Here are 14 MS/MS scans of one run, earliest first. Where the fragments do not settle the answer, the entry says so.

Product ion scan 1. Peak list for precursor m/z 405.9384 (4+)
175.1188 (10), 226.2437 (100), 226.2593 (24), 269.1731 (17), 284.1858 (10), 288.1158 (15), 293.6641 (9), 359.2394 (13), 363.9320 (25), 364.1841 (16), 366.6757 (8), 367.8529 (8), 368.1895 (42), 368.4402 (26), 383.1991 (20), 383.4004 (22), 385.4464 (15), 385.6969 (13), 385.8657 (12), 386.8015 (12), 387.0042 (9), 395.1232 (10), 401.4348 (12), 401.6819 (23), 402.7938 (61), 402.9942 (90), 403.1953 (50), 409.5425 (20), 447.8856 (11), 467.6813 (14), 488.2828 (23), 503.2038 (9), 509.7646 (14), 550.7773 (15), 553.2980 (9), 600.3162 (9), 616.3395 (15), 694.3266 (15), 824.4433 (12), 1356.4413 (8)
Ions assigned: 368.1895 = y13^4+; 368.4402 = y13^4+ isotope; 401.6819 = p-NH3^4+; 488.2828 = y4; 409.5425 = y11^3+; 616.3395 = y5; 467.6813 = b8^2+; 509.7646 = y9^2+; 359.2394 = y3; 385.8657 = y10^3+; 401.4348 = p-H2O^4+; 824.4433 = y7; 447.8856 = y12^3+; 395.1232 = b3; 175.1188 = y1; 503.2038 = b9^2+
Proposed sequence: C[Trioxidation]KDAHGHHAQEALR
ID confidence: probable
Alternatives: -
Elemental formula: C64H101N25O23S | Precursor error: +1.4 ppm | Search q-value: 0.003 | Measured neutral mass: 1619.724 Da

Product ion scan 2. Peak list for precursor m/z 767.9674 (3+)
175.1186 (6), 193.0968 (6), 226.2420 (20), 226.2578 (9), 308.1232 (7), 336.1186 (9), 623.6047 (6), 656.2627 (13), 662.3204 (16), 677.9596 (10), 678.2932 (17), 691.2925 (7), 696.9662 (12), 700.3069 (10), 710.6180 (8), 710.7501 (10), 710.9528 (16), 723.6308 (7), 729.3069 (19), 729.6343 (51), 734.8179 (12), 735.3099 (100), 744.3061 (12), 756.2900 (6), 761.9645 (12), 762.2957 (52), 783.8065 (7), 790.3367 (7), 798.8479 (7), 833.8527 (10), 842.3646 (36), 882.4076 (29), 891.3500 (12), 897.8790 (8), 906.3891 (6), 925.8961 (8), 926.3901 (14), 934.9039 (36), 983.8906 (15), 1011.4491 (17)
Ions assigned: 735.3099 = p-H3PO4^3+; 762.2957 = p-NH3^3+; 934.9039 = y17-H3PO4^2+; 842.3646 = y15-H3PO4^2+; 882.4076 = y8; 1011.4491 = y9; 710.9528 = y18^3+ isotope; 662.3204 = y6; 983.8906 = y17^2+; 656.2627 = y17^3+; 761.9645 = p-H2O^3+; 734.8179 = y13-H3PO4^2+; 891.3500 = y15^2+; 700.3069 = y12^2+; 710.7501 = b12^2+; 336.1186 = b3; 710.6180 = y18^3+; 783.8065 = y13^2+; 308.1232 = a3; 798.8479 = y14-H3PO4^2+; 906.3891 = y16-H3PO4^2+; 175.1186 = y1
Proposed sequence: N[Deamidated]GYGQSQS[Phospho]HNHEGYGQSQSR
ID confidence: probable
Alternatives: -
Elemental formula: C89H129N32O39P | Precursor error: -1.2 ppm | Measured neutral mass: 2300.880 Da

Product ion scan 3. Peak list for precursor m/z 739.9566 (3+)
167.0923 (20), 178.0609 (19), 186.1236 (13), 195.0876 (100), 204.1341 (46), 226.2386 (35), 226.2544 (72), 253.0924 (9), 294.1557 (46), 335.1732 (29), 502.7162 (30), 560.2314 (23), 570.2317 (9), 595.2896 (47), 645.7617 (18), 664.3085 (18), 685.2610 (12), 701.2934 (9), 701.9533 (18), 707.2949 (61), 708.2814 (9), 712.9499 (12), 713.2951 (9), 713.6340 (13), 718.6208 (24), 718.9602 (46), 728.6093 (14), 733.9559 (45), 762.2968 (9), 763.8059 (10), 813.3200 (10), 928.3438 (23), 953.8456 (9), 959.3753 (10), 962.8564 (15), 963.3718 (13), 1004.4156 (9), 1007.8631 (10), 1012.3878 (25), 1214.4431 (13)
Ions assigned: 195.0876 = b2; 707.2949 = p-H3PO4^3+; 595.2896 = y5; 294.1557 = b3; 204.1341 = y2; 718.9602 = p-CH4SO^3+ isotope; 733.9559 = p-H2O^3+; 502.7162 = y9^2+; 335.1732 = y3; 1012.3878 = y18^2+; 718.6208 = p-CH4SO^3+; 928.3438 = b8; 560.2314 = y10^2+; 167.0923 = a2; 645.7617 = y12^2+; 664.3085 = y6-H3PO4; 962.8564 = y17^2+; 1214.4431 = b11; 186.1236 = y2-H2O; 685.2610 = b6; 813.3200 = b7; 1007.8631 = b18^2+; 762.2968 = y6; 953.8456 = y17-H2O^2+; 1004.4156 = y9; 570.2317 = b5
Proposed sequence: GHVEM[Oxidation]DQDGNN[Deamidated]GGKS[Phospho]PYMGK
ID confidence: probable
Alternatives: -
Elemental formula: C86H133N26O37PS2 | Precursor error: -1.1 ppm | Measured neutral mass: 2216.848 Da

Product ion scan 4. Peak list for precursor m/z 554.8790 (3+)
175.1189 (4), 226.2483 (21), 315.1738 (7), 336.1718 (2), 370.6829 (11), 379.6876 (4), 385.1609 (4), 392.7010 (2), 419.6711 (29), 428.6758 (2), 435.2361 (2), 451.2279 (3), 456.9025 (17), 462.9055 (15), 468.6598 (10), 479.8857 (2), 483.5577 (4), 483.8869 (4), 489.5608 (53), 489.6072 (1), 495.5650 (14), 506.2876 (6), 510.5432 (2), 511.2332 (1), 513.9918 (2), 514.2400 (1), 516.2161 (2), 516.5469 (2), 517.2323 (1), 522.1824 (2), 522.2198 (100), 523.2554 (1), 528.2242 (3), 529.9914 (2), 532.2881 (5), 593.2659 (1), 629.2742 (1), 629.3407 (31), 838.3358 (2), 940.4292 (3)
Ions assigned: 522.2198 = p-H3PO4^3+; 629.3407 = y5; 468.6598 = b7-H3PO4^2+; 315.1738 = y5^2+; 532.2881 = y4; 175.1189 = y1; 385.1609 = b6-H3PO4^2+; 435.2361 = y3; 511.2332 = y8-H3PO4^2+
Proposed sequence: GRS[Phospho]YS[Phospho]RS[Phospho]PPPYR
ID confidence: uncertain
Alternatives: GRSY[Phospho]S[Phospho]RS[Phospho]PPPYR, outside chance; GRS[Phospho]Y[Phospho]SRS[Phospho]PPPYR, outside chance
Too few site-determining ions to place the modification firmly.
Measured neutral mass: 1661.615 Da

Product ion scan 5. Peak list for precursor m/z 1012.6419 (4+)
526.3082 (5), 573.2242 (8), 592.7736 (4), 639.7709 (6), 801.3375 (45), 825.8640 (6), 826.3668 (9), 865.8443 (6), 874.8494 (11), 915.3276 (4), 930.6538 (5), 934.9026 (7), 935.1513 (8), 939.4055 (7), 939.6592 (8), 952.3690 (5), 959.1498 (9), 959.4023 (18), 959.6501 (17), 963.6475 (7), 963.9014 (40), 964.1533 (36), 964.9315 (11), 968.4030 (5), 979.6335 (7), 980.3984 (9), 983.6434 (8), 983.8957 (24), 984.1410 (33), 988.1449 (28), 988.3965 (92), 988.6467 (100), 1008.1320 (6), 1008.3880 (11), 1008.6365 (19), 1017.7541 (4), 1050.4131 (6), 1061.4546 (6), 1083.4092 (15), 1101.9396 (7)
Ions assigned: -
Proposed sequence: no reliable match
Measured neutral mass: 4046.538 Da

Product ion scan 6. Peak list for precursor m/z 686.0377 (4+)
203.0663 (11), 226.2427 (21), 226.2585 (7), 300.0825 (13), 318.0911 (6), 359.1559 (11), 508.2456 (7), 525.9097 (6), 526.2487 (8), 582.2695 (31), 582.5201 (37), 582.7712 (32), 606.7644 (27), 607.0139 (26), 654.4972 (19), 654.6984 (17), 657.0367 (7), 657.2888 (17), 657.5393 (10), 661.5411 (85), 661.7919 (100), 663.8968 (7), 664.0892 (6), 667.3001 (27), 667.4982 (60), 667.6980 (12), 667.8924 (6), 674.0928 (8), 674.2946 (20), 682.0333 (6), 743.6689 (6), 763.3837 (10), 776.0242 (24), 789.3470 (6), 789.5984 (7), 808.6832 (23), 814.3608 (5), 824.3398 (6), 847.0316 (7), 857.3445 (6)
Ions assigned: 657.2888 = y23^4+ isotope; 300.0825 = b3-H2O; 203.0663 = b2; 359.1559 = y4; 657.5393 = y23^4+ 2nd isotope; 526.2487 = y14^3+ isotope; 508.2456 = y9^2+; 657.0367 = y23^4+; 525.9097 = y14^3+; 318.0911 = b3
Proposed sequence: DSDPPRNS[Phospho]TDTDKSEYHDLKPEGG via the M+1 peak
ID confidence: outside chance
Alternatives: DSDPPRNSTDTDKS[Phospho]EYHDLKPEGG via the M+1 peak, outside chance; DSDPPRNST[Phospho]DTDKSEYHDLKPEGG via the M+1 peak, outside chance; DSDPPRNSTDT[Phospho]DKSEYHDLKPEGG via the M+1 peak, outside chance
Too few site-determining ions to place the modification firmly.
Measured neutral mass: 2740.122 Da (M+1 peak)

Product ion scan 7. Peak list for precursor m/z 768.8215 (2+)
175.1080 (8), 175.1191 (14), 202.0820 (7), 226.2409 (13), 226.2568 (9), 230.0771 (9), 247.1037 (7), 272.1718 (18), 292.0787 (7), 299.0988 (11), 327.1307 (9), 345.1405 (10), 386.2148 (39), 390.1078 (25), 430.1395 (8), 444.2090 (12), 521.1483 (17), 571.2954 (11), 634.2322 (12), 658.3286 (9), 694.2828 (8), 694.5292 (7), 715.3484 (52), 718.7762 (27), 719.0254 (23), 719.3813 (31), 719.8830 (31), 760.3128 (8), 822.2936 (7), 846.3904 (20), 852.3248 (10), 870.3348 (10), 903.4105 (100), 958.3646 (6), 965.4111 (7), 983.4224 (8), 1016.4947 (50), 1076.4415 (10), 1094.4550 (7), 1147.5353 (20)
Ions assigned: 903.4105 = y9; 715.3484 = y7; 1016.4947 = y10; 386.2148 = y3; 390.1078 = b3; 846.3904 = y8; 1147.5353 = y11; 521.1483 = b4; 175.1191 = y1; 634.2322 = b5; 571.2954 = y5; 230.0771 = b2; 658.3286 = y6; 760.3128 = p-NH3^2+; 822.2936 = b7; 202.0820 = a2; 292.0787 = int(C[Carbamidomethyl]M)
Proposed sequence: N[Deamidated]NC[Carbamidomethyl]MLGMGSGQPNR
ID confidence: favoured
Alternatives: NN[Deamidated]C[Carbamidomethyl]MLGMGSGQPNR, outside chance
Too few site-determining ions to place the modification firmly.
Measured neutral mass: 1535.628 Da

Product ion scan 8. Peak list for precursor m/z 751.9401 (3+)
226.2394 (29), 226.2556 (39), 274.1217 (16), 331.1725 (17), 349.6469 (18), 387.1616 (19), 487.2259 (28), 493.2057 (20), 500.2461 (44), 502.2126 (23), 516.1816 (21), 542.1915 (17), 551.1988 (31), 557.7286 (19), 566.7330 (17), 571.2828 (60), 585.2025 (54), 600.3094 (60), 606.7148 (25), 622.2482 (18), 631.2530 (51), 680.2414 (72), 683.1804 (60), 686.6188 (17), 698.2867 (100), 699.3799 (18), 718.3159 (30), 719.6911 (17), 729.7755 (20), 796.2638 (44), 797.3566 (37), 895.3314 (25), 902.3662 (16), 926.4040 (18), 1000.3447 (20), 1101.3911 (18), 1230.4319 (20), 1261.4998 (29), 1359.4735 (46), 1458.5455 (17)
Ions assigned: 698.2867 = y6-H3PO4; 680.2414 = b11^2+; 683.1804 = y5; 571.2828 = b5; 585.2025 = y5-H3PO4; 631.2530 = b11-H3PO4^2+; 1359.4735 = b11; 500.2461 = b4; 796.2638 = y6; 797.3566 = y7-H3PO4; 551.1988 = b9^2+; 718.3159 = b6; 1261.4998 = b11-H3PO4; 895.3314 = y7; 606.7148 = b10-H2O^2+; 502.2126 = b9-H3PO4^2+; 516.1816 = y4; 1230.4319 = b10; 729.7755 = b12^2+; 1000.3447 = b8; 387.1616 = b3; 349.6469 = y6-H3PO4^2+; 926.4040 = y8-H3PO4; 1101.3911 = b9; 566.7330 = b10-H3PO4^2+; 542.1915 = b9-H2O^2+; 331.1725 = y3-H3PO4; 1458.5455 = b12; 902.3662 = b8-H3PO4
Proposed sequence: RDDIAM[Oxidation]S[Phospho]DTEEVLS[Phospho]SSS[Phospho]R
ID confidence: outside chance
Alternatives: RDDIAM[Oxidation]S[Phospho]DTEEVLSS[Phospho]SS[Phospho]R, outside chance; RDDIAM[Oxidation]S[Phospho]DTEEVLSS[Phospho]S[Phospho]SR, outside chance; RDDIAM[Oxidation]S[Phospho]DTEEVLS[Phospho]SS[Phospho]SR, outside chance
Too few site-determining ions to place the modification firmly.
Measured neutral mass: 2252.798 Da

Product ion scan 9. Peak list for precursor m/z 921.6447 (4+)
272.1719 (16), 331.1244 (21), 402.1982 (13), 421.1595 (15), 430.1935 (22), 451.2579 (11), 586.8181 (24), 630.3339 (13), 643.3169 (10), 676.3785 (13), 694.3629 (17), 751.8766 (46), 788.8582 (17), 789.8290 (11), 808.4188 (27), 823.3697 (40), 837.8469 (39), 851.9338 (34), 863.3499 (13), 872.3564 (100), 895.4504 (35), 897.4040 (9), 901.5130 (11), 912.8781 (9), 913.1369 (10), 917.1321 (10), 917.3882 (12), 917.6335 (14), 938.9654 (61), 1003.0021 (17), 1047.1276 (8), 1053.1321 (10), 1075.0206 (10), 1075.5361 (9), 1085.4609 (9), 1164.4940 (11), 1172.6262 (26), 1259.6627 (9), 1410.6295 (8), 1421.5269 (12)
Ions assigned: 938.9654 = y18^2+; 751.8766 = y14^2+; 895.4504 = y17^2+; 851.9338 = y16^2+; 808.4188 = y15^2+; 1172.6262 = y11; 586.8181 = y11^2+; 430.1935 = b5; 331.1244 = b4; 1003.0021 = y19^2+; 694.3629 = y13^2+; 272.1719 = y2; 917.6335 = p-NH3^4+ isotope; 630.3339 = y12^2+; 863.3499 = b10-H3PO4; 402.1982 = a5; 917.3882 = p-NH3^4+; 917.1321 = p-H2O^4+; 1075.0206 = y21^2+; 1259.6627 = y12; 1085.4609 = y32^3+
Proposed sequence: SDAGVGSGS[Phospho]YSGGEEDGSQSSSLDQSPATSSESLKPR
ID confidence: uncertain
Alternatives: SDAGVGS[Phospho]GSYSGGEEDGSQSSSLDQSPATSSESLKPR, outside chance; SDAGVGSGSYS[Phospho]GGEEDGSQSSSLDQSPATSSESLKPR, outside chance
Too few site-determining ions to place the modification firmly.
Measured neutral mass: 3682.550 Da

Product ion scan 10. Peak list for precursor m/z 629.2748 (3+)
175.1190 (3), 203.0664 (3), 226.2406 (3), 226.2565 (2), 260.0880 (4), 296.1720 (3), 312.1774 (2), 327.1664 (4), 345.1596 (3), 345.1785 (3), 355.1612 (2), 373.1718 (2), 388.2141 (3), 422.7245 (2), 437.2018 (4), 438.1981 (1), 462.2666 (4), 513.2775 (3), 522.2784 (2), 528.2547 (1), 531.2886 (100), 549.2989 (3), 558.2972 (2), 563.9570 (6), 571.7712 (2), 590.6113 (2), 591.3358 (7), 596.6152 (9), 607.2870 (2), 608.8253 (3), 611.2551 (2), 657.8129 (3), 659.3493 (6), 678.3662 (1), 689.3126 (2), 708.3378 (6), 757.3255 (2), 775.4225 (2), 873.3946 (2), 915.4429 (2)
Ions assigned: 596.6152 = p-H3PO4^3+; 591.3358 = y5-H3PO4; 708.3378 = y13-H3PO4^2+; 260.0880 = b3; 437.2018 = y7^2+; 175.1190 = y1; 345.1785 = a4; 345.1596 = y5^2+; 296.1720 = y5-H3PO4^2+; 657.8129 = y12-H3PO4^2+; 203.0664 = b2; 388.2141 = y7-H3PO4^2+; 775.4225 = y7-H3PO4; 689.3126 = y5; 373.1718 = b4; 915.4429 = b10-H3PO4; 873.3946 = y7; 571.7712 = y10-H3PO4^2+; 757.3255 = y13^2+; 355.1612 = b4-H2O; 312.1774 = y2; 607.2870 = y11-H3PO4^2+; 528.2547 = y9-H2O^2+; 678.3662 = y6-H3PO4
Proposed sequence: SN[Deamidated]GLTTAS[Phospho]LSPSPS[Phospho]LHR
ID confidence: probable
Alternatives: -
Elemental formula: C72H122N22O33P2 | Precursor error: +0.3 ppm | Measured neutral mass: 1884.803 Da

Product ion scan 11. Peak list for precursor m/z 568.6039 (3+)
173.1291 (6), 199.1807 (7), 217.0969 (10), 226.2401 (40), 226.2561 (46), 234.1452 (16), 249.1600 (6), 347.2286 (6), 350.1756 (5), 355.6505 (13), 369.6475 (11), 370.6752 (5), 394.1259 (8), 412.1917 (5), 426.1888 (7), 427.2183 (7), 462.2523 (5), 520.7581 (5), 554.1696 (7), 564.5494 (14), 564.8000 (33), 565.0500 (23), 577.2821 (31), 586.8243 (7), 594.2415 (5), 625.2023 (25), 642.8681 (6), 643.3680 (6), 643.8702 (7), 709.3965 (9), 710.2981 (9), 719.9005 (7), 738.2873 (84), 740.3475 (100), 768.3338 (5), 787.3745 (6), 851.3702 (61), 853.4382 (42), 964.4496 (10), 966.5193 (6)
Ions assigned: 740.3475 = y6; 738.2873 = b7; 851.3702 = b8; 853.4382 = y7; 577.2821 = y5; 625.2023 = b6; 234.1452 = y2; 369.6475 = b7^2+; 964.4496 = b9; 394.1259 = int(YDD); 427.2183 = y7^2+; 426.1888 = b8^2+; 554.1696 = b5; 787.3745 = b8-CH4SO; 347.2286 = y3; 966.5193 = y8; 462.2523 = y4; 370.6752 = y6^2+
Proposed sequence: DN[Ammonia-loss]GM[Oxidation]HALIIYDDLSK
ID confidence: favoured
Alternatives: -
Measured neutral mass: 1702.790 Da

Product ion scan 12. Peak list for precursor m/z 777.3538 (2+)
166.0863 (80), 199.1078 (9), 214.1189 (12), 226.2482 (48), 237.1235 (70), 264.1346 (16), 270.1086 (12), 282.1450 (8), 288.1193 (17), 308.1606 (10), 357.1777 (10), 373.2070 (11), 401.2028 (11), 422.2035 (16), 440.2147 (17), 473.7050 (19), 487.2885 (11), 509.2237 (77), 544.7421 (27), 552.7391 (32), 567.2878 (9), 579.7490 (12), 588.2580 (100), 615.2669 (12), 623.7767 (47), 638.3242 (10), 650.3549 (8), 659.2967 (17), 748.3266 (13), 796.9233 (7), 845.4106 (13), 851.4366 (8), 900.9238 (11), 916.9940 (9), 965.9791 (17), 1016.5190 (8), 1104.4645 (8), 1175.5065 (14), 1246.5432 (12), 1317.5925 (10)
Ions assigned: 166.0863 = y1; 237.1235 = y2; 440.2147 = b5-H3PO4; 1175.5065 = b11; 748.3266 = b7; 1246.5432 = b12; 214.1189 = int(AAA); 638.3242 = int(PINQNA); 1317.5925 = b13; 308.1606 = y3; 357.1777 = b4; 567.2878 = int(PINQN); 1104.4645 = b10; 650.3549 = b7-H3PO4; 1016.5190 = y10
Proposed sequence: SAPTT[Phospho]PINQNAAAAF
ID confidence: probable
Alternatives: S[Phospho]APTTPINQNAAAAF, outside chance
Too few site-determining ions to place the modification firmly.
Elemental formula: C64H101N18O25P | Precursor error: +0.5 ppm | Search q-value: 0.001 | Measured neutral mass: 1552.693 Da

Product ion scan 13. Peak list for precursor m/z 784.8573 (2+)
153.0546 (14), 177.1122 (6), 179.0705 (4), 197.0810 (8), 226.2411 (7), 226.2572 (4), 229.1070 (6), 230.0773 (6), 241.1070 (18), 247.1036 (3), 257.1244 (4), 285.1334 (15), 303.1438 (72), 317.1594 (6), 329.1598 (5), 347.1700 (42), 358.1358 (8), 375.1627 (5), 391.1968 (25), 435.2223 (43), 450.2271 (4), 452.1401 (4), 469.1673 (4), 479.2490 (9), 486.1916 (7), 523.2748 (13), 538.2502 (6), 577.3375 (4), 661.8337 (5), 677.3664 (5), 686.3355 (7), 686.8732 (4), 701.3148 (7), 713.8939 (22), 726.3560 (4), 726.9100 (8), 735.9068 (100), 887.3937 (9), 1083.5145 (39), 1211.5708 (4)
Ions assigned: 1083.5145 = y8; 887.3937 = y6; 358.1358 = b3; 486.1916 = b4; 701.3148 = y5; 230.0773 = b2; 538.2502 = y4; 469.1673 = b4-NH3; 1211.5708 = y9
Proposed sequence: NN[Deamidated]QQPVWYFEDK
ID confidence: favoured
Alternatives: N[Deamidated]NQQPVWYFEDK, outside chance
Too few site-determining ions to place the modification firmly.
Measured neutral mass: 1567.700 Da

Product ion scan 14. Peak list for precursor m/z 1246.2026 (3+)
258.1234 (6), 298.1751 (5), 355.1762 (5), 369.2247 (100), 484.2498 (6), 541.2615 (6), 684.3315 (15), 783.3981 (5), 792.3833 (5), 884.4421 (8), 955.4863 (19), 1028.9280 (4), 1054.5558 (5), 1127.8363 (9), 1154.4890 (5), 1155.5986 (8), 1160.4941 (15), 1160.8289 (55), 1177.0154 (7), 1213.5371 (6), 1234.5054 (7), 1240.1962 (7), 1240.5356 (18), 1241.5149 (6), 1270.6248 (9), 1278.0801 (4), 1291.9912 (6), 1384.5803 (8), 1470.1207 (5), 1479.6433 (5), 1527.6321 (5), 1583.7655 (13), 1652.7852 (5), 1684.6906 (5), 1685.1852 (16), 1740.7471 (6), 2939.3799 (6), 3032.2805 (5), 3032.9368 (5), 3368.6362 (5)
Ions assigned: 369.2247 = y3; 1160.8289 = y33^3+ isotope; 955.4863 = y9; 1240.5356 = p-NH3^3+; 1685.1852 = b32^2+ isotope; 684.3315 = y6; 1160.4941 = y33^3+; 1583.7655 = y15; 1270.6248 = y12; 1155.5986 = y11; 1384.5803 = b13; 884.4421 = y8; 1177.0154 = y22^2+; 1240.1962 = p-H2O^3+; 1213.5371 = p-H3PO4^3+; 258.1234 = b2; 484.2498 = y4; 541.2615 = int(PLSQN[Deamidated]); 783.3981 = y7; 1054.5558 = y10; 1684.6906 = b32^2+; 792.3833 = y15^2+; 1470.1207 = y28^2+; 1652.7852 = y16-H2O; 298.1751 = int(PLS); 355.1762 = b3; 1527.6321 = y29^2+
Proposed sequence: WAPLSQN[Deamidated]GNGNEDGKSES[Phospho]NSPSEDTVATVAEDPPR
ID confidence: uncertain
Alternatives: WAPLSQNGNGNEDGKSESNS[Phospho]PSEDTVATVAEDPPR via the M+1 peak, outside chance; WAPLSQNGN[Deamidated]GNEDGKSES[Phospho]NSPSEDTVATVAEDPPR, outside chance
Measured neutral mass: 3735.586 Da

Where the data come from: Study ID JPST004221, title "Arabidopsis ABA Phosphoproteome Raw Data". The sample was sourced from Arabidopsis thaliana. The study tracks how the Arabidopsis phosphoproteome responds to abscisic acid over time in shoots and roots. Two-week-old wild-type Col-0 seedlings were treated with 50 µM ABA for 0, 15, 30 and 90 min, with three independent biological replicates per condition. Sample details: strain: Col-0; genotype: wild type; material: root; treatment: abscisic acid (ABA); dose: 50 µM; time: 0 min; extract: phosphopeptide enrichment (HAMMOC). Proteolytic enzyme: trypsin. The peptide ions were fragmented by HCD; the mass spectrometer was Q Exactive.